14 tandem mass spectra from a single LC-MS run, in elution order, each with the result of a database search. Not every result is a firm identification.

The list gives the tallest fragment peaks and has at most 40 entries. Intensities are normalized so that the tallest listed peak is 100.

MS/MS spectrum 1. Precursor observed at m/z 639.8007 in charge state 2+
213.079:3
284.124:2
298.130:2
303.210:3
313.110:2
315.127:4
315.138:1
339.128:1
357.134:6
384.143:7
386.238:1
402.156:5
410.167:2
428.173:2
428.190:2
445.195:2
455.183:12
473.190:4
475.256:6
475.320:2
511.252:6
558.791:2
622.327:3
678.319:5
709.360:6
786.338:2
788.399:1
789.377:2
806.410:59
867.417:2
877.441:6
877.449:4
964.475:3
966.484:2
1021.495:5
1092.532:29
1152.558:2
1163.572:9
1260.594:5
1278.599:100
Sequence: DAAGSAPSFGDRK [firm]
Formula: C53H83N17O20 | Precursor error: -10.3 ppm | Explained intensity: 84% | Stretches of unproven order: G10-D11, R12-K13
Identified fragments:
- y2, 303.210
- b4, 315.127
- b5-H2O, 384.143
- b5, 402.156
- b6-H2O, 455.183
- b6, 473.190
- y4, 475.256
- y10^2, 511.252
- y5, 622.327
- y6, 709.360
- b9-H2O, 786.338
- y7-H2O, 788.399
- y7-NH3, 789.377
- y7, 806.410
- y8, 877.449
- y9, 964.475
- y10, 1021.495
- y11, 1092.532
- y12, 1163.572
- p, 1278.599

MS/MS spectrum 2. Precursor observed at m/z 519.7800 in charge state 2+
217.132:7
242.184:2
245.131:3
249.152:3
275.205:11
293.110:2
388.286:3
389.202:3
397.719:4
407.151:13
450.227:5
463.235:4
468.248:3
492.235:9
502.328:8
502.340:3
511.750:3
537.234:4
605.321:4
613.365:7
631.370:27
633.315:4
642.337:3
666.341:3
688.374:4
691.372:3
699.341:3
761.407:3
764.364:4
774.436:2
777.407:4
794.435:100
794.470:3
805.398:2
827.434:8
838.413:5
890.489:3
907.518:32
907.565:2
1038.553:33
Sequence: MLYENIKK [firm]
Formula: C47H79N11O13S | Precursor error: -12.0 ppm | Explained intensity: 76% | Stretches of unproven order: none
Identified fragments:
- a2, 217.132
- int IK, 242.184
- b2, 245.131
- y2, 275.205
- int YE, 293.110
- y3, 388.286
- y6-NH3^2, 389.202
- y6^2, 397.719
- int YEN, 407.151
- y4, 502.340
- b4, 537.234
- y5-H2O, 613.365
- y5, 631.370
- b6, 764.364
- y6-NH3, 777.407
- y6, 794.435
- y7-NH3, 890.489
- y7, 907.518
- p, 1038.553

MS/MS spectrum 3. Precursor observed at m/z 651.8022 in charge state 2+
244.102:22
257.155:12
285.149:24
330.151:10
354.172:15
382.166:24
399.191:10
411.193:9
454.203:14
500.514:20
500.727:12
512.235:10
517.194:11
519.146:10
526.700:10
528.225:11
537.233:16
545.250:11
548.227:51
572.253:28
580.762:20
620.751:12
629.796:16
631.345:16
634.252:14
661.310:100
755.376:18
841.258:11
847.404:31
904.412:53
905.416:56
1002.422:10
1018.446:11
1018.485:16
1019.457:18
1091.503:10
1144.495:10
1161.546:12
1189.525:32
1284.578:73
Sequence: AAAANGWIDEER [firm]
Formula: C55H83N17O20 | Precursor error: -7.8 ppm | Explained intensity: 52% | Stretches of unproven order: D9-R12
Identified fragments:
- b4, 285.149
- b5-NH3, 382.166
- b5, 399.191
- y8-H2O^2, 500.727
- y9^2, 545.250
- y4, 548.227
- y10-NH3^2, 572.253
- y10^2, 580.762
- y5, 661.310
- b8, 755.376
- y6, 847.404
- y7, 904.412
- y7 M+1, 905.416
- y8, 1018.446

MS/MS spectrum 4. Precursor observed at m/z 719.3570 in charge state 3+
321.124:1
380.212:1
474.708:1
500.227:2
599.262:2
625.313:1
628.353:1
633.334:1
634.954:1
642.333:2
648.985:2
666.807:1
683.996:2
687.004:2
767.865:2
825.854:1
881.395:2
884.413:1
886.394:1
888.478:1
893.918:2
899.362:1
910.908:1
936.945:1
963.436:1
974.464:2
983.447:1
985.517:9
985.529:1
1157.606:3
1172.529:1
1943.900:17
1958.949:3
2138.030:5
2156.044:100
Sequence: VIASNHDFDATPEKDEIVR [good]
Formula: C93H146N26O33 | Precursor error: -2.5 ppm | Explained intensity: 73% | Stretches of unproven order: V1-I2, S4-H6, D7-F8, A10-T11, K14-R19
Identified fragments:
- y6^2, 380.212
- b9^2, 500.227
- y13^2, 767.865
- b8, 884.413
- y7, 888.478
- y16^2, 936.945
- y17-H2O^2, 963.436
- y8, 985.529
- y10, 1157.606
- y17, 1943.900
- p, 2156.044

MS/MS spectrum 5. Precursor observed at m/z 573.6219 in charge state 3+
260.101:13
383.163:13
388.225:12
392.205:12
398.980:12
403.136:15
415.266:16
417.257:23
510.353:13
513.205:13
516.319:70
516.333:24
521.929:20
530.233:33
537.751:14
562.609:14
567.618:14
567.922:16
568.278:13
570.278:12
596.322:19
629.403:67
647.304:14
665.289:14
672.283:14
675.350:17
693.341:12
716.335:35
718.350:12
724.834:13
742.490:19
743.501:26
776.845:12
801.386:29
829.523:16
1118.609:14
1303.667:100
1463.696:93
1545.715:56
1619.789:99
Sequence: VGVC[Carbamidomethyl]NAC[Carbamidomethyl]ESLLVNRK [firm]
Formula: C70H123N23O23S2 | Precursor error: -9.6 ppm | Explained intensity: 63% | Stretches of unproven order: G2-V3, C7-E8, N13-K15
Identified fragments:
- y7^2, 415.266
- y3, 417.257
- b5-NH3, 513.205
- y4, 516.319
- b5, 530.233
- p-H2O^3, 567.618
- y5, 629.403
- y6, 742.490
- y14-H2O^2, 801.386
- y7, 829.523
- y9, 1118.609
- y11, 1303.667
- y12, 1463.696
- y13-NH3, 1545.715
- y14, 1619.789

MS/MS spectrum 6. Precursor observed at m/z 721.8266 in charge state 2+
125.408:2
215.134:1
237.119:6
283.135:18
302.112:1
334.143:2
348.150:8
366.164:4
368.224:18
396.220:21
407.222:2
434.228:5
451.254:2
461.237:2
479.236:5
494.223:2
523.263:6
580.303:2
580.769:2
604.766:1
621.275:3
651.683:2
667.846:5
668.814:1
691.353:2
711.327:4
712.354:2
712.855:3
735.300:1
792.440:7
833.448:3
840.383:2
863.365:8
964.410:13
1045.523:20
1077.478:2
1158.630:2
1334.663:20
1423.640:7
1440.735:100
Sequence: TYTITQDDLGC[Carbamidomethyl]R [good]
Formula: C59H95N17O23S | Precursor error: -8.4 ppm | Explained intensity: 15% | Stretches of unproven order: T1-T3, D7-R12
Identified fragments:
- a2, 237.119
- b3-H2O, 348.150
- b3, 366.164
- b4-H2O, 461.237
- b5, 580.303
- y10-H2O^2, 580.769
- y6, 735.300
- y7, 863.365
- y8, 964.410
- y9, 1077.478

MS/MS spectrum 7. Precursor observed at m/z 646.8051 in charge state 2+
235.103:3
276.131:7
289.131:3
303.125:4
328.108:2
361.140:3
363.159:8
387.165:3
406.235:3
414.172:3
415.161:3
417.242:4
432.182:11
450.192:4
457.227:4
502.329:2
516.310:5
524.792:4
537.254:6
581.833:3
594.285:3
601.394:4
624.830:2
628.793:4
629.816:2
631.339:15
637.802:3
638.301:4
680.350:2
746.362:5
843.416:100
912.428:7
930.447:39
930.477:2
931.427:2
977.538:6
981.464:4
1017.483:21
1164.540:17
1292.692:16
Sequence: GAFSSPDDVLER [firm]
Formula: C55H85N15O21 | Precursor error: -6.8 ppm | Explained intensity: 74% | Stretches of unproven order: G1-A2, L10-R12
Identified fragments:
- b3, 276.131
- b4, 363.159
- y3, 417.242
- b5-H2O, 432.182
- b5, 450.192
- int DVLE, 457.227
- y4, 516.310
- y5, 631.339
- p-H2O^2, 637.802
- p-NH3^2, 638.301
- y6, 746.362
- y7, 843.416
- y8-H2O, 912.428
- y8, 930.447
- y9, 1017.483
- y10, 1164.540

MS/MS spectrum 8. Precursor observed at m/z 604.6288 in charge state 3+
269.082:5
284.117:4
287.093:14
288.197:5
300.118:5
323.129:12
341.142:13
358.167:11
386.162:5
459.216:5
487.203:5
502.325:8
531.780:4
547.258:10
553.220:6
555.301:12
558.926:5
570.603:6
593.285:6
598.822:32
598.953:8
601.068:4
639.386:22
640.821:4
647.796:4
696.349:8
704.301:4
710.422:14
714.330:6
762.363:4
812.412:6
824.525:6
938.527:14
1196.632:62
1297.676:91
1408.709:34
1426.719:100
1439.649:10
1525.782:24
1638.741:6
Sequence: GNDVETSGNDLAHTILR [firm]
Formula: C74H122N24O29 | Precursor error: -9.0 ppm | Explained intensity: 77% | Stretches of unproven order: G1-D3, G8-N9, D10-L11, T14-I15, L16-R17
Identified fragments:
- b3-H2O, 269.082
- b3, 287.093
- y2, 288.197
- a4, 358.167
- b4, 386.162
- y4, 502.325
- y10^2, 555.301
- y11^2, 598.822
- p-NH3^3, 598.953
- y5, 639.386
- y12-NH3^2, 640.821
- y6, 710.422
- y8, 938.527
- y11, 1196.632
- y12, 1297.676
- y13-H2O, 1408.709
- y13, 1426.719
- y14, 1525.782

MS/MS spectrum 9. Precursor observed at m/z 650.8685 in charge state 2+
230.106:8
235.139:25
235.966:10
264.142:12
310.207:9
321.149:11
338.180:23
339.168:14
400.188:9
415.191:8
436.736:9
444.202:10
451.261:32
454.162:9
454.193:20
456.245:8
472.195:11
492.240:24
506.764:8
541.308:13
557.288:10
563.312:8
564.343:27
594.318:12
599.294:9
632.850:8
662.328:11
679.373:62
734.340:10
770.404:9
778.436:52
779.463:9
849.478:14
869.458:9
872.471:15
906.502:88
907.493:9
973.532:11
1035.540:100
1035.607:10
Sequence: ILTTPISAEDLK [good]
Formula: C58H101N13O20 | Precursor error: -4.7 ppm | Explained intensity: 10% | Stretches of unproven order: I1-T3, P5-I6, S7-K12
Identified fragments:
- b3-H2O, 310.207
- y8^2, 436.736
- y5-H2O, 557.288
- y6, 662.328
- b8-H2O, 779.463
- y8, 872.471
- y9, 973.532
Probable co-eluting peptide: YVEGAVDIIYR/2 at m/z 649.34, with y2 338.180, y5 679.373, b7 734.340, y7 849.478, y8 906.502, y9 1035.540

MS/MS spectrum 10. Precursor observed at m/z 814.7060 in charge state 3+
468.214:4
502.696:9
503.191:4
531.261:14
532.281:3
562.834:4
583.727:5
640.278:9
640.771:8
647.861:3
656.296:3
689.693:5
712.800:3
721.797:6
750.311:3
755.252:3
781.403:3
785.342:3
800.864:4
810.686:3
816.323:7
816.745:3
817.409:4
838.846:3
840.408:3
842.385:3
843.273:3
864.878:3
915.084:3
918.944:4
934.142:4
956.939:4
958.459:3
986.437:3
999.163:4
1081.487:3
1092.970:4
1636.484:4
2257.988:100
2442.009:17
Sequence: AIPC[Carbamidomethyl]YGTTHADYIYGEVPC[Carbamidomethyl]VR [tentative]; or SIPC[Carbamidomethyl]YGTTHADYIFGEVPC[Carbamidomethyl]VR [speculative]
The evidence is split between these peptides.
Identified fragments, taking the likeliest candidate:
- y4, 531.261
- y14^2, 840.408
- b15^2, 842.385
- y19, 2257.988

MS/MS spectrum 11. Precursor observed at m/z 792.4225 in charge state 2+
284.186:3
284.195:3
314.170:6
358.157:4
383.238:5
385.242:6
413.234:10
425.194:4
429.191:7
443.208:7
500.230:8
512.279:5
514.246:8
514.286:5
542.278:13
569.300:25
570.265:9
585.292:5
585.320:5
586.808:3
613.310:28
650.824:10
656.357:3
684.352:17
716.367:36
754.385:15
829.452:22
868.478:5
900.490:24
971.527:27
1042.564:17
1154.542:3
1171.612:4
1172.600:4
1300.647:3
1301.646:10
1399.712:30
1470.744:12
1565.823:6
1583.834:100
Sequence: LAVEEAAALFGEHVK [firm]
Formula: C72H114N18O22 | Precursor error: -3.2 ppm | Explained intensity: 81% | Stretches of unproven order: H13-K15
Identified fragments:
- b3, 284.195
- int VEE, 358.157
- y3, 383.238
- a4, 385.242
- b4, 413.234
- y4, 512.279
- a5, 514.286
- b5, 542.278
- y5, 569.300
- a6, 585.320
- b6, 613.310
- y12^2, 650.824
- a7, 656.357
- b7, 684.352
- y6, 716.367
- y7, 829.452
- b9, 868.478
- y8, 900.490
- y9, 971.527
- y10, 1042.564
- y11, 1171.612
- y12, 1300.647
- y13, 1399.712
- y14, 1470.744
- p, 1583.834

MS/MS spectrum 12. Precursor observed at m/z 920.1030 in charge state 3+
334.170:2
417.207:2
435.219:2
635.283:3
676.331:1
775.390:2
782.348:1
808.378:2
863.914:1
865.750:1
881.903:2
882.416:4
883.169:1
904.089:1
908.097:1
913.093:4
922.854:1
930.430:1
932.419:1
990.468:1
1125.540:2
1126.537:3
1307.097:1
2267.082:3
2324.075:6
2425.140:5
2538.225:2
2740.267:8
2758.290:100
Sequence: YGITGTTEIVHNPSYETLFEEETK [good]
Formula: C123H184N28O44 | Precursor error: -5.4 ppm | Explained intensity: 82% | Stretches of unproven order: T6-Y15, E20-K24
Identified fragments:
- b3, 334.170
- b4-H2O, 417.207
- b4, 435.219
- y5, 635.283
- b7-H2O, 676.331
- y6, 782.348
- b15-H2O^2, 808.378
- y23^3, 865.750
- b16^2, 881.903
- b17^2, 932.419
- y9, 1125.540
- y19, 2267.082
- y20, 2324.075
- y21, 2425.140
- y22, 2538.225
- p, 2758.290

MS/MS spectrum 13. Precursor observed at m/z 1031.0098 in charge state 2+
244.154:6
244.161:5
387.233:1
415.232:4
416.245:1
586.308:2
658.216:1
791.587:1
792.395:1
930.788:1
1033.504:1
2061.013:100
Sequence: MAVIIKELMNGC[Carbamidomethyl]DNLDPK [tentative]
Identified fragments:
- y2, 244.161
- b4, 415.232
- y5, 586.308
- p, 2061.013

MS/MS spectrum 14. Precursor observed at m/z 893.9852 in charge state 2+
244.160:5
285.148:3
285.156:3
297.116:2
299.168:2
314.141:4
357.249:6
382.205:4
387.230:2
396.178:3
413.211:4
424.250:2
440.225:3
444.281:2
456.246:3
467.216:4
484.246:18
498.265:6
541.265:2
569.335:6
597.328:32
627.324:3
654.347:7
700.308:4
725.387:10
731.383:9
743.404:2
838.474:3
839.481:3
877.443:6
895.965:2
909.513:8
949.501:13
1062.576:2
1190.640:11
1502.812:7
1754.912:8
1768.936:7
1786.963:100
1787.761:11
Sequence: VGGAQAIGALAFGTESIPK [firm]
Formula: C80H131N21O25 | Precursor error: -3.7 ppm | Explained intensity: 77% | Stretches of unproven order: V1-A4, G13-E15, P18-K19
Identified fragments:
- y2, 244.160
- b4, 285.156
- y3, 357.249
- b5-NH3, 396.178
- b5, 413.211
- y4, 444.281
- b6-NH3, 467.216
- b6, 484.246
- a7, 569.335
- b7, 597.328
- b8, 654.347
- b9, 725.387
- y7, 731.383
- y15-NH3^2, 743.404
- b10, 838.474
- b11, 909.513
- y9, 949.501
- y10, 1062.576
- y12, 1190.640
- y15, 1502.812
- p, 1786.963

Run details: Digested with trypsin.